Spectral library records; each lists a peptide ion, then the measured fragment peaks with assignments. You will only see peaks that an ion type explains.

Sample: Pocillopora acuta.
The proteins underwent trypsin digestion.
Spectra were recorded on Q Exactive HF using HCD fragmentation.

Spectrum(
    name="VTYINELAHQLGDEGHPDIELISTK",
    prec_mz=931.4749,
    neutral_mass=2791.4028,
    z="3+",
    mz_array=np.array([1015.568,346.176,1158.583,335.192,944.974,980.495,201.123,364.187,1116.540,1107.533,1215.123,1037.035,1640.792,1296.653,898.454,1510.745,864.771,1206.604,889.433,568.298,1173.082,1623.814,1101.553,248.161,1454.728,448.277,867.933,1164.568,1041.527,228.134,561.366,669.849,244.093,810.420,1209.650,1169.603,265.118,357.179,755.873,1338.693,925.800,720.364,1282.683,1229.605,508.287,690.410,867.438,812.411,1264.632,391.198,1092.543,455.215,237.122]),
    intensity_array=np.array([100,50,37,31,26,23,21,17,15,15,15,15,14,14,14,14,14,14,14,14,14,13,13,12,12,12,12,11,10,10,10,10,10,10,9,9,9,9,8,8,8,8,8,8,8,8,8,8,8,8,7,7,7]),
    assignment=["y9","b3-H2O","y21²⁺","y3","y17²⁺","y18²⁺","b2","b3","b20²⁺","b20-H2O²⁺","y22²⁺","y19²⁺","b15","y23²⁺","y24³⁺","y14","y23³⁺","y22-NH3²⁺","b16²⁺","y10-NH3²⁺","b21²⁺","y15","y20²⁺","y2","b13","y4","y16-NH3²⁺","b21-NH3²⁺","b9","internal-IN","y5","y12²⁺","internal-NE","y22³⁺","y11","b10","internal-TY","internal-INE","y14²⁺","y12","p-NH3³⁺","b6","b11","b22²⁺","y9²⁺","y6","y16-H2O²⁺","y15²⁺","b23-NH3²⁺","internal-YIN","y20-H2O²⁺","internal-PDIE","internal-TY-CO"]
)
Conf.: very high, 99%

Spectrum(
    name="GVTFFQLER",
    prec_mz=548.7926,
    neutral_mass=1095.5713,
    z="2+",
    mz_array=np.array([86.097,129.102,120.081,692.374,175.119,221.128,84.045,940.487,839.444,157.097,101.071,215.138,545.302,102.055,201.123,243.133,258.145,173.128,240.135,249.124,417.249,304.163,158.093,183.113]),
    intensity_array=np.array([100,33,25,18,13,10,8,8,8,7,7,7,6,5,5,5,4,4,4,3,3,2,2,2]),
    assignment=["immonium L/I","a2","immonium F","y5","y1","internal-TF-CO","immonium E-H2O","y7","y6","b2","immonium Q","internal-LE-CO","y4","immonium E","internal-VT","internal-LE","b3","internal-VT-CO","b3-H2O","internal-TF","y3","y2","y1-NH3","internal-VT-H2O"]
)
Conf.: very high, 99%

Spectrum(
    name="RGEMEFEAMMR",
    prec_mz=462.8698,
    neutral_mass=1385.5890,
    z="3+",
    mz_array=np.array([120.081,603.254,508.235,102.055,175.119,637.279,474.212,437.199,343.172,575.257,750.322,784.344,104.053,306.158,619.264,722.325,446.219,289.133,879.362,158.092,851.376,315.175]),
    intensity_array=np.array([100,52,41,32,30,24,20,16,16,15,14,11,10,10,9,9,7,7,6,3,3,3]),
    assignment=["immonium F","b5","y4","immonium E","y1","y5","b4","y3","b3","a5","b6","y6","immonium M","y2","y5-H2O","a6","a4","y2-NH3","b7","y1-NH3","a7","a3"]
)
Conf.: very high, 99%

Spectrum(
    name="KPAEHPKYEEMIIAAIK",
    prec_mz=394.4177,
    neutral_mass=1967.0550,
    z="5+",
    mz_array=np.array([402.271,670.818,147.113,605.297,563.291,260.197,331.234,778.340,136.076,199.180,157.133,662.308,596.781,661.817,435.197,242.186,515.356,532.266,226.155,185.129,647.306,546.273,256.166,540.784,201.640,545.281,596.291,293.114,426.233,227.176,422.154,358.214,660.353,265.118,403.869]),
    intensity_array=np.array([100,76,75,52,50,45,43,27,25,23,23,19,14,13,12,11,11,10,10,9,9,9,9,8,8,7,7,7,7,7,6,6,6,6,5]),
    assignment=["y4","b11²⁺","y1","b10²⁺","b5","y2","y3","internal-PKYEEM","immonium Y","internal-II-CO","internal-IA-CO","b11-NH3²⁺","b10-NH3²⁺","b11-H2O²⁺","internal-PAEH","y2-H2O","y5","b9-NH3²⁺","b2","internal-IA","internal-PKYEE","b5-NH3","internal-IAA","b9²⁺","y4²⁺","b5-H2O","b10-H2O²⁺","internal-YE","b4","internal-II","internal-YEE","internal-MII","b6","internal-YE-CO","b10³⁺"]
)
Conf.: very high, 99%

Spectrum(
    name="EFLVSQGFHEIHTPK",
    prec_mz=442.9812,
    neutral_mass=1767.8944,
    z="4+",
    mz_array=np.array([129.102,244.166,640.821,533.276,147.113,249.124,631.819,130.086,588.795,431.233,345.214,724.401,226.155,524.272,372.191,861.452,681.357,690.352,597.304,1065.545,259.109,588.304,482.271]),
    intensity_array=np.array([100,70,61,44,38,29,22,19,18,14,14,13,12,11,11,10,9,9,8,8,8,7,7]),
    assignment=["y1-H2O","y2","y11²⁺","y9²⁺","y1","a2","y11-H2O²⁺","y1-NH3","y10-NH3²⁺","y7²⁺","y3","y6","y2-H2O","y9-H2O²⁺","b3-H2O","y7","y12-H2O²⁺","y12²⁺","y10²⁺","y9","b2-H2O","y10-H2O²⁺","y4"]
)
Conf.: very high, 99%